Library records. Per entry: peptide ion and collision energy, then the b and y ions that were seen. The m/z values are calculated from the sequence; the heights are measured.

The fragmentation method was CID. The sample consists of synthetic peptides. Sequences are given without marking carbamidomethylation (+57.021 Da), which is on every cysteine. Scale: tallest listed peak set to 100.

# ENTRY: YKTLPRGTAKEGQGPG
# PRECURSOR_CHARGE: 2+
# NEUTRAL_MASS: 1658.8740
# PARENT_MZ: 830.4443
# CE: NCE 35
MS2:
292.1656	10 (b2)
358.1721	2 (y4)
372.1878	2 (y8(2+))
393.2133	6 (b3)
415.1936	3 (y5)
506.2973	17 (b4)
544.2361	4 (y6)
558.8298	1 (b10(2+))
577.7993	3 (y12(2+))
603.3501	3 (b5)
623.3511	7 (b11(2+))
634.3413	14 (y13(2+))
651.8619	5 (b12(2+))
672.3311	23 (y7)
684.8651	48 (y14(2+))
715.8912	100 (b13(2+))
743.3682	10 (y8)
744.4019	82 (b14(2+))
748.9126	12 (y15(2+))
759.4512	16 (b6)
792.9283	12 (b15(2+))
816.4727	4 (b7)
844.4159	3 (y9)
901.4374	10 (y10)
917.5203	9 (b8)
988.5574	27 (b9)
1057.5385	3 (y11)
1116.6523	63 (b10)
1154.5913	93 (y12)
1245.6949	46 (b11)
1267.6753	16 (y13)
1302.7164	15 (b12)
1368.7230	24 (y14)
1430.7750	9 (b13)
1487.7965	4 (b14)
$$$$

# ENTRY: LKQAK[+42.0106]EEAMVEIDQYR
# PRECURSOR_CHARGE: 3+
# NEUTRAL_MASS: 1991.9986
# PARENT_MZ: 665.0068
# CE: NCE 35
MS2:
242.1863	5 (b2)
338.1823	17 (y2)
347.6796	5 (y5(2+))
370.2449	2 (b3)
370.7187	5 (b6(2+))
412.2009	5 (y6(2+))
435.2400	4 (b7(2+))
441.2820	3 (b4)
461.7351	12 (y7(2+))
466.2408	18 (y3)
470.7585	8 (b8(2+))
527.2553	18 (y8(2+))
536.2788	24 (b9(2+))
562.7739	6 (y9(2+))
581.2678	83 (y4)
585.8130	84 (b10(2+))
611.3875	14 (b5)
627.2952	13 (y10(2+))
650.3343	100 (b11(2+))
691.8165	4 (y11(2+))
694.3519	68 (y5)
706.8763	42 (b12(2+))
740.4301	6 (b6)
764.3898	27 (b13(2+))
776.8692	4 (y12(2+))
812.3878	5 (y13(2+))
823.3945	93 (y6)
828.4191	20 (b14(2+))
869.4727	7 (b7)
876.4171	8 (y14(2+))
909.9507	23 (b15(2+))
922.4629	29 (y7)
940.5098	15 (b8)
1053.5034	9 (y8)
1071.5503	16 (b9)
1124.5405	2 (y9)
1170.6188	7 (b10)
1299.6613	2 (b11)
$$$$

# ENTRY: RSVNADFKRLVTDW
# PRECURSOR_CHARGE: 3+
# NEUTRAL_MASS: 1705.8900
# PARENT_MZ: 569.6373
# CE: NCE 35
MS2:
205.0972	7 (y1)
320.1241	6 (y2)
421.1718	3 (y3)
457.2518	6 (b4)
459.2638	3 (y7(2+))
528.2889	4 (b5)
532.7980	62 (y8(2+))
537.7938	4 (b9(2+))
594.3358	4 (b10(2+))
643.3158	100 (b6)
694.3939	10 (b12(2+))
751.9073	51 (b13(2+))
775.9017	1 (y13(2+))
789.4254	7 (y6)
790.3842	7 (b7)
917.5203	1 (y7)
$$$$

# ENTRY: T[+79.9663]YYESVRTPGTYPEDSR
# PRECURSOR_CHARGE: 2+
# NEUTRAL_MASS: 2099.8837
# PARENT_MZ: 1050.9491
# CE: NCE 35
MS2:
345.0846	1 (b2)
377.1779	10 (y3)
462.7065	5 (y8(2+))
506.2205	4 (y4)
508.1479	3 (b3)
511.2329	10 (y9(2+))
561.7567	6 (y10(2+))
589.2499	4 (b9(2+))
603.2733	16 (y5)
617.7606	12 (b10(2+))
637.1906	4 (b4)
639.8073	22 (y11(2+))
668.2845	1 (b11(2+))
689.3415	26 (y12(2+))
724.2225	8 (b5)
732.8575	57 (y13(2+))
749.8162	15 (b12(2+))
766.3366	10 (y6)
797.3788	19 (y14(2+))
798.3425	10 (b13(2+))
823.2910	9 (b6)
862.8638	36 (b14(2+))
867.3843	22 (y7)
878.9105	100 (y15(2+))
920.3773	7 (b15(2+))
924.4058	2 (y8)
960.4421	89 (y16(2+))
963.8933	4 (b16(2+))
979.3921	17 (b7)
1021.4585	29 (y9)
1080.4398	7 (b8)
1122.5062	16 (y10)
1177.4926	3 (b9)
1278.6073	7 (y11)
1377.6757	2 (y12)
1464.7078	4 (y13)
1498.6250	4 (b12)
1724.7203	4 (b14)
1839.7473	38 (b15)
1926.7793	2 (b16)
$$$$

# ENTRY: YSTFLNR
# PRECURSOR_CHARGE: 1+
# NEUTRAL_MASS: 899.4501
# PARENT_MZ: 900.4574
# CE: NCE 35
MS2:
289.1619	31 (y2)
352.1503	10 (b3)
402.2459	45 (y3)
499.2187	25 (b4)
549.3143	100 (y4)
612.3028	37 (b5)
650.3621	83 (y5)
726.3457	41 (b6)
737.3940	25 (y6)
$$$$